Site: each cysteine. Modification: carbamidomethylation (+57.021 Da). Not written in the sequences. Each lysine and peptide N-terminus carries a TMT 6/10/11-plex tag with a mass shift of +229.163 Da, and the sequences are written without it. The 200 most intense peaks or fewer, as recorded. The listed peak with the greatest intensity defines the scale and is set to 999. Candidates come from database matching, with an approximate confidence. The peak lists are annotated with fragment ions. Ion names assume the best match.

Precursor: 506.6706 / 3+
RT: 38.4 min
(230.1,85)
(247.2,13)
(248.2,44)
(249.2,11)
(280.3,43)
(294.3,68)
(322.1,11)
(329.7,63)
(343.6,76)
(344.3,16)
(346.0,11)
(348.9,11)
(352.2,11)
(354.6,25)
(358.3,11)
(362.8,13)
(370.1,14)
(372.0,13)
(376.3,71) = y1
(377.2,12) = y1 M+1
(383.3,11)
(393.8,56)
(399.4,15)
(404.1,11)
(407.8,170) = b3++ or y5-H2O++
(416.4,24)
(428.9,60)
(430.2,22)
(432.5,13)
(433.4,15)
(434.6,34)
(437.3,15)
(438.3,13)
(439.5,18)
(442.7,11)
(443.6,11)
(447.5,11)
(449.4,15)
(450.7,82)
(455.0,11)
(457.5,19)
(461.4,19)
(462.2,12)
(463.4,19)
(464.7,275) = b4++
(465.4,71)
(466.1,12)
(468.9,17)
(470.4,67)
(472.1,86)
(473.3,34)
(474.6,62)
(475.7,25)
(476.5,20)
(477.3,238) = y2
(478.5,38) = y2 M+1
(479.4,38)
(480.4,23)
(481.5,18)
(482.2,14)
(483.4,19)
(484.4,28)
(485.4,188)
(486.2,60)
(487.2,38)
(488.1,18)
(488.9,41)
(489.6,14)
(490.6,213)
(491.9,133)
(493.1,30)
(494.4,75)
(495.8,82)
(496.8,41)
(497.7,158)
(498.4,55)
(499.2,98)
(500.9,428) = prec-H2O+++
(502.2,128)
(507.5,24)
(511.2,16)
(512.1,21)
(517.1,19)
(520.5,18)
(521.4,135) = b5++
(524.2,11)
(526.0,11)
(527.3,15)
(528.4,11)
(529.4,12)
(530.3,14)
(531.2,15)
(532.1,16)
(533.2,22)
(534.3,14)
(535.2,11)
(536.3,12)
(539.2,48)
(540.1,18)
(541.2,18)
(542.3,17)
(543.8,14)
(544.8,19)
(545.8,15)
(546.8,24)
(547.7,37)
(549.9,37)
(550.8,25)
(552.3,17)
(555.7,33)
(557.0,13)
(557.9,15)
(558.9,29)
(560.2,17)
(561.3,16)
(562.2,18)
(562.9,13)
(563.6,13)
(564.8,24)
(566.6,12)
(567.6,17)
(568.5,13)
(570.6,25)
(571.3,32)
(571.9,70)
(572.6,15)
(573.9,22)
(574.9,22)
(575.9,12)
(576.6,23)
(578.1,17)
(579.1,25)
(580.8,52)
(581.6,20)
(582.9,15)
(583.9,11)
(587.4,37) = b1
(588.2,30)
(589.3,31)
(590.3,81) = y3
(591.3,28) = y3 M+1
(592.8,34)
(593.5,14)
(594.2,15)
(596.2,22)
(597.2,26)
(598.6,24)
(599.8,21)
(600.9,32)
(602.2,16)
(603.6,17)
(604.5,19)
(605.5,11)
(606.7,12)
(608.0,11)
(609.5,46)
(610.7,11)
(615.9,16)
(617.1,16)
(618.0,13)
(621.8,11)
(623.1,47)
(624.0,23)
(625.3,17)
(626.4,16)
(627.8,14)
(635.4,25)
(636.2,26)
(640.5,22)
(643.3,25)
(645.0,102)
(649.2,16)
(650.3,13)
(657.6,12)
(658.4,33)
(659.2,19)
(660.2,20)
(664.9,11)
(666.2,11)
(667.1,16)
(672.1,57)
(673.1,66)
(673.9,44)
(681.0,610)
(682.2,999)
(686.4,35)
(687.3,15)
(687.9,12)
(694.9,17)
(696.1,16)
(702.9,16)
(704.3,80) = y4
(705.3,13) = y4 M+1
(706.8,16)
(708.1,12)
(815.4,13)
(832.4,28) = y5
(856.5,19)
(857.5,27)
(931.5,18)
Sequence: KVQNITK, 98%
Formula: C60[13C]12H127N14[15N]3O17 | Theoretical neutral mass: 1516.9909 Da | Precursor mass error: -0.6 ppm | Explained intensity: 19% | Bonds covered: 6 of 6 | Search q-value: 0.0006 | Source protein: Excitatory amino acid transporter 1 (SLC1A3, P43003) | Location: 32-38 | Measured neutral mass: 1516.990 Da

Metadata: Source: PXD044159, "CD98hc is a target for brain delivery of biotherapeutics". Biological source: Homo sapiens. Peptides were generated by digestion with trypsin. Acquisition details: instrument Orbitrap Fusion, fragmentation CID. Fragment masses are of low resolution, good to about 0.5 m/z.